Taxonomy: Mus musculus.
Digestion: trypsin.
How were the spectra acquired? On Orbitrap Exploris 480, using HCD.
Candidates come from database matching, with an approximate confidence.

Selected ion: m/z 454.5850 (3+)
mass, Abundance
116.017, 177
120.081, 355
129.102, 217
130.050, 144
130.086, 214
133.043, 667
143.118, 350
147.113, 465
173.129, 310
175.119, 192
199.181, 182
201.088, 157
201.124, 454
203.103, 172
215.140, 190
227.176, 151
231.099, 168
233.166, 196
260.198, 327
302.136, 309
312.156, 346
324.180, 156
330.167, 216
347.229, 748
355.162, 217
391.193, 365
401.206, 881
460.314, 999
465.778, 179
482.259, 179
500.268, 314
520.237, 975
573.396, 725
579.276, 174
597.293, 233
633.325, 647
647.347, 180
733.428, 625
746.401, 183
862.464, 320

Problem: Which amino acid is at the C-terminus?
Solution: Lysine (K).

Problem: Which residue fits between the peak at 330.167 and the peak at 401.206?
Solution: The match is alanine (A): gap 71.039, residue mass 71.037.

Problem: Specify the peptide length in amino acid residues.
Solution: 12 residues.

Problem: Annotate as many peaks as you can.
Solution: 147.113 y1; 260.198 y2; 347.229 y3; 460.314 y4; 573.396 y5; 733.428 y6; 862.464 y7; 201.124 b2; 330.167 b3; 401.206 b4; 500.268 b5; 129.102 y1-H2O; 130.086 y1-NH3; 312.156 b3-H2O; 482.259 b5-H2O; 173.129 a2; 199.181 LL-CO internal; 201.088 EA internal; 203.103 TE-CO internal; 227.176 LL internal; 231.099 TE internal; 302.136 TEA internal; 133.043 C(cam) immonium

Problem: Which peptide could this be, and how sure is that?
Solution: VTEAVEC(+57.02)LLSLK
Est. probability: 0.99
Alternatives: none found